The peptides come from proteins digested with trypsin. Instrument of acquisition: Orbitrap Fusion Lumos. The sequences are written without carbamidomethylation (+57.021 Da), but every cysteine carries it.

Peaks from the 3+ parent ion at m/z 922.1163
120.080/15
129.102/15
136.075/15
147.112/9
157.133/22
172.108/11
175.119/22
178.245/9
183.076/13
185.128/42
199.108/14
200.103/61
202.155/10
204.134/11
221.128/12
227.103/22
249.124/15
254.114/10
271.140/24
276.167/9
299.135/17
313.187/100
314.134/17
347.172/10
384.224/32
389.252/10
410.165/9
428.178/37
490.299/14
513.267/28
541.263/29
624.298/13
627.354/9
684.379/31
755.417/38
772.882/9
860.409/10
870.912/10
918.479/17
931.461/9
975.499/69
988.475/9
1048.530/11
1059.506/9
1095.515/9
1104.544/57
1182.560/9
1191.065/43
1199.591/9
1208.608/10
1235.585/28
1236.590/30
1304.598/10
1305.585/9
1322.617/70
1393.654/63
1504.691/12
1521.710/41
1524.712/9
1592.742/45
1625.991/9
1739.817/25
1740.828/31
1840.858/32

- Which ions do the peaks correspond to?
  175.119 = y1, 276.167 = y2, 389.252 = y3, 490.299 = y4, 627.354 = y5, 684.379 = y6, 755.417 = y7, 918.479 = y8, 975.499 = y9, 1104.544 = y10, 1235.585 = y11, 1322.617 = y12, 1393.654 = y13, 1521.710 = y14, 1592.742 = y15, 1739.817 = y16, 1840.858 = y17, 1191.065 = y22²⁺, 185.128 = b2, 313.187 = b3, 384.224 = b4, 1304.598 = y12-H2O, 1305.585 = y12-NH3, 1504.691 = y14-NH3, 1182.560 = y22-NH3²⁺, 1236.590 = b24-NH3²⁺, 157.133 = a2, 172.108 = internal AQ-CO, 199.108 = internal PE-CO, 200.103 = internal AQ, 221.128 = internal TF-CO, 227.103 = internal PE, 249.124 = internal TF, 271.140 = internal AQA, 314.134 = internal PES, 347.172 = internal FAQ, 428.178 = internal PESN, 541.263 = internal PESNI, 120.080 = immonium F, 136.075 = immonium Y, 1740.828 = y16 iso1

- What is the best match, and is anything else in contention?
  IAQAPESNITFAQASMEGYAGHTLTR
Confidence: 0.99

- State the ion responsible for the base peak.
  m/z 313.187 represents b3, namely the first 3 residues (IAQ), charge 1+.

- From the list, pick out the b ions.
  b2, b3 and b4.

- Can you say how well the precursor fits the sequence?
  Compared with the calculated m/z (922.1168), the error amounts to -0.6 ppm.

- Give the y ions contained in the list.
  y1, y2, y3, y4, y5, y6, y7, y8, y9, y10, y11, y12, y13, y14, y15, y16, y17 and y22.